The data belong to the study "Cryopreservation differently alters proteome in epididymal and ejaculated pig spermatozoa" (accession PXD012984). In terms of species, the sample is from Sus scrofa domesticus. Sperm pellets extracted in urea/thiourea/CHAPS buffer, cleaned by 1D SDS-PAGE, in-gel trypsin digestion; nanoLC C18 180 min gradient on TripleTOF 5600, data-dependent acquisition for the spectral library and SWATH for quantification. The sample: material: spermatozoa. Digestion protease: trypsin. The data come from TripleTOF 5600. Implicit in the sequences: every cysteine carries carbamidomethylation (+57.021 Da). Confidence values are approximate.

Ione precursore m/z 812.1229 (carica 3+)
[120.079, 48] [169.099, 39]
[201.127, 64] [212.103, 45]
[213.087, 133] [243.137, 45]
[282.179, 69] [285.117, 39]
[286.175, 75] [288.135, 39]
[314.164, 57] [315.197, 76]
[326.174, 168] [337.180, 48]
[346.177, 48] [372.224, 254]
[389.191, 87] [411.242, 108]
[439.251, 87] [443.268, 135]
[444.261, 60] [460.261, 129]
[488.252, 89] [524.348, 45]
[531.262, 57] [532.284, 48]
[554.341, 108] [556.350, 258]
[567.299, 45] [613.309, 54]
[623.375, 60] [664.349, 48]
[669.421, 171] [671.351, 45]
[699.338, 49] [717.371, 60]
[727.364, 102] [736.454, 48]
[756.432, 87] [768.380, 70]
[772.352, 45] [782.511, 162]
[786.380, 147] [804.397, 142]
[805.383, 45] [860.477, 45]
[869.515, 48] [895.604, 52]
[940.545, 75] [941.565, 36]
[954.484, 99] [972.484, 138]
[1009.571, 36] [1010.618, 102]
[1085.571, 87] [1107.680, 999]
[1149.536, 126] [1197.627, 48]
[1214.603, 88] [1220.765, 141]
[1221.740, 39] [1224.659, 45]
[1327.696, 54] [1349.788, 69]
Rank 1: VTMGVAASSPALELPDLLLLAGPAK
Confidence in the match: 0.99
Not ruled out: none
Mods: none
Formula: C110H188N26O33S
Monoisotopic mass: 2433.3553 Da
Cleavages seen: 17 of 24
Neutral mass: 2433.347 Da
Residues whose order the peaks leave open: V1-T2, M3-G4, A6-S8, P10-A11, P23-K25
Matched peaks:
169.099  internal PA
201.127  b(2)
213.087  internal PD
243.137  internal LE
282.179  internal PAL
315.197  y(3)
326.174  internal LPD
372.224  y(4)
389.191  b(4)
443.268  y(5)
460.261  a(5)
488.252  b(5)
554.341  y(11)²⁺
556.350  y(6)
669.421  y(7)
699.338  b(8)-H2O
717.371  b(8)
782.511  y(8)
786.380  b(9)-H2O
804.397  b(9)
895.604  y(9)
954.484  b(11)-H2O
972.484  b(11)
1010.618  y(10)
1085.571  b(12)
1107.680  y(11)
1214.603  b(13)
1220.765  y(12)
1327.696  b(14)
1349.788  y(13)